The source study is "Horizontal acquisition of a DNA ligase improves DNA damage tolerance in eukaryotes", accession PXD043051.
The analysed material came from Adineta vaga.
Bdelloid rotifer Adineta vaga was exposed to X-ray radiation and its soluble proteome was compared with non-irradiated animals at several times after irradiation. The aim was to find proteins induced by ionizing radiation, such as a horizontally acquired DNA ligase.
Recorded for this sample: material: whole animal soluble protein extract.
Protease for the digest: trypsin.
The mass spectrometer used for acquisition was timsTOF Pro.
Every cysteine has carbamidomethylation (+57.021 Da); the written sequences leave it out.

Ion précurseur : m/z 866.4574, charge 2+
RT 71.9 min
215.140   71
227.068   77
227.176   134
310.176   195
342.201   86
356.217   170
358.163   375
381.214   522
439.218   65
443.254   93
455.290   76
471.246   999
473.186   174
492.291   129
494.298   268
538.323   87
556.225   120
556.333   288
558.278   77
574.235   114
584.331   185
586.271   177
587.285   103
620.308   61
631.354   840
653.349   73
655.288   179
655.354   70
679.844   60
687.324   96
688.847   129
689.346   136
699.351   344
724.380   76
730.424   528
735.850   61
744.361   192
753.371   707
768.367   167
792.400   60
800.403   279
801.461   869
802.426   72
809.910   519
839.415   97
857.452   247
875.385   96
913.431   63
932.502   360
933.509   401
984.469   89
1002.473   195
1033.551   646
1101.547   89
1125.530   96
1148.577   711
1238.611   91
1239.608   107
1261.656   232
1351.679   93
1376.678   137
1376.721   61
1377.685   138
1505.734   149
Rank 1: ILEDLDTMAVHIAYK
How sure: high
Molecular formula: C78H126N18O24S
Mass error: +5.2 ppm
Backbone bonds with an ion: 13 of 14
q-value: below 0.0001
Assignments:
215.140   71 ?
227.068   77 ?
227.176   134 b(2)
310.176   195 y(2)
342.201   86 ?
356.217   170 b(3)
358.163   375 internal LED
381.214   522 y(3)
439.218   65 ?
443.254   93 ?
455.290   76 ?
471.246   999 b(4)
473.186   174 internal EDLD
492.291   129 ?
494.298   268 y(4)
538.323   87 ?
556.225   120 ?
556.333   288 a(5)
558.278   77 ?
574.235   114 ?
584.331   185 b(5)
586.271   177 ?
587.285   103 ?
620.308   61 ?
631.354   840 y(5)
653.349   73 ?
655.288   179 ?
655.354   70 ?
679.844   60 y(12)-H2O++
687.324   96 ?
688.847   129 y(12)++
689.346   136 y(12)++ M+1
699.351   344 b(6)
724.380   76 ?
730.424   528 y(6)
735.850   61 ?
744.361   192 y(13)-H2O++
753.371   707 y(13)++
768.367   167 ?
792.400   60 ?
800.403   279 b(7)
801.461   869 y(7)
802.426   72 ?
809.910   519 y(14)++
839.415   97 ?
857.452   247 parent-H2O++
875.385   96 ?
913.431   63 b(8)-H2O
932.502   360 y(8)
933.509   401 y(8) M+1
984.469   89 b(9)-H2O
1002.473   195 b(9)
1033.551   646 y(9)
1101.547   89 b(10)
1125.530   96 ?
1148.577   711 y(10)
1238.611   91 b(11)
1239.608   107 b(11) M+1
1261.656   232 y(11)
1351.679   93 b(12)
1376.678   137 y(12)
1376.721   61 ?
1377.685   138 y(12) M+1
1505.734   149 y(13)